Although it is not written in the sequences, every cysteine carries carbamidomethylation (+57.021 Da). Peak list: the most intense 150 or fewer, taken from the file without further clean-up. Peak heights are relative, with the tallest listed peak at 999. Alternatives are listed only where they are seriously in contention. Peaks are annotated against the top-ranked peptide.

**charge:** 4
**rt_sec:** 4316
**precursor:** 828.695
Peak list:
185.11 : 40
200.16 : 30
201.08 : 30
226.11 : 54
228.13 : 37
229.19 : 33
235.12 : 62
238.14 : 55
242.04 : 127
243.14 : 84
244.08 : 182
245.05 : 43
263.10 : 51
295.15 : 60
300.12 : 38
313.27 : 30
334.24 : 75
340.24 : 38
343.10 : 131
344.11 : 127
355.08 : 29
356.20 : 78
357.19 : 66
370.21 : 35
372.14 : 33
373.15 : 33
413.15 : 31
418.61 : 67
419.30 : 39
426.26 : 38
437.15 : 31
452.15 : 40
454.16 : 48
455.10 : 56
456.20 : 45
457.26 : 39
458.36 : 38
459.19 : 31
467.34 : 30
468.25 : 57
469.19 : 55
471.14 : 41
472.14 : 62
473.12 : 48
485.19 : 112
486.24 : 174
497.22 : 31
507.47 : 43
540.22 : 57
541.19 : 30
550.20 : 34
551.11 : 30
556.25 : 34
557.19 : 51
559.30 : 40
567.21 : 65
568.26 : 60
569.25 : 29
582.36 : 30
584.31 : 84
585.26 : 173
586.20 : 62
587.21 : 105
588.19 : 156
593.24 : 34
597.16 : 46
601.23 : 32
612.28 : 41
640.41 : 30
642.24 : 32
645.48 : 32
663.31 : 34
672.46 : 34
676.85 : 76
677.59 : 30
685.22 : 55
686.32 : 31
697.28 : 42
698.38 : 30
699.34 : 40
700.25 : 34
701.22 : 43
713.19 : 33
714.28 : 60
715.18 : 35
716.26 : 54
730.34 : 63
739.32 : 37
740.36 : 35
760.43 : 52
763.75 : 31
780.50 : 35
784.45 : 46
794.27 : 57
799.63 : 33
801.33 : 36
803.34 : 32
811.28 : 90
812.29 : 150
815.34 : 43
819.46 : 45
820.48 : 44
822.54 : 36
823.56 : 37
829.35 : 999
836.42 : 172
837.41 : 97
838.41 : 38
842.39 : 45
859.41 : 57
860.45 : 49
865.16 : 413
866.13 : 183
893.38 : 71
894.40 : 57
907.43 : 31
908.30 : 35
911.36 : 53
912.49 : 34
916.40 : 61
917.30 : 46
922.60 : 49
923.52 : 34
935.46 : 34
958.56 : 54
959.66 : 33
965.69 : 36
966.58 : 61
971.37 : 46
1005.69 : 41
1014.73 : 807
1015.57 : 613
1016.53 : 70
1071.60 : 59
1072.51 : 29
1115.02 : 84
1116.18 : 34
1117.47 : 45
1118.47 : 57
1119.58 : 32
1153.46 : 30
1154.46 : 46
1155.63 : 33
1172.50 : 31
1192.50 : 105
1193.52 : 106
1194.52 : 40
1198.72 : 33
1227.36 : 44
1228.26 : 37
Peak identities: 244.08: y2, 585.26: y5, 642.24: y6, 739.32: y7, 836.42: y8, 418.61: y8++, 907.43: y9, 865.16: y17++, 1014.73: y20++, 676.85: y20+++, 1115.02: y22++, 263.10: b2, 334.24: b3, 760.43: b8, 859.41: b9, 916.40: b10, 567.21: y5-H2O, 586.20: y5 iso1, 837.41: y8 iso1, 917.30: b10 iso1
Top candidate: VYAINAAGVGPASLPSDPATARDPIAPPGPPFPK (prob. 99%)
Mods: none
Calculated mass: 3310.7350 Da
Bond coverage: 14 of 33
Protein match: Titin (TTN, Q8WZ42)
Position in protein: 17322-17355
Observed mass: 3310.751 Da

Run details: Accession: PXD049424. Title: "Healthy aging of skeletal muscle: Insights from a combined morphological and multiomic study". Organism: Homo sapiens. Recorded for this sample: material: skeletal muscle biopsy; clinical group: healthy (no neuromuscular disorder); extract: whole tissue protein lysate, tryptic digest. The proteins underwent trypsin digestion. Acquired on Orbitrap Fusion Lumos with HCD. Fragment tolerance: 0.5 m/z.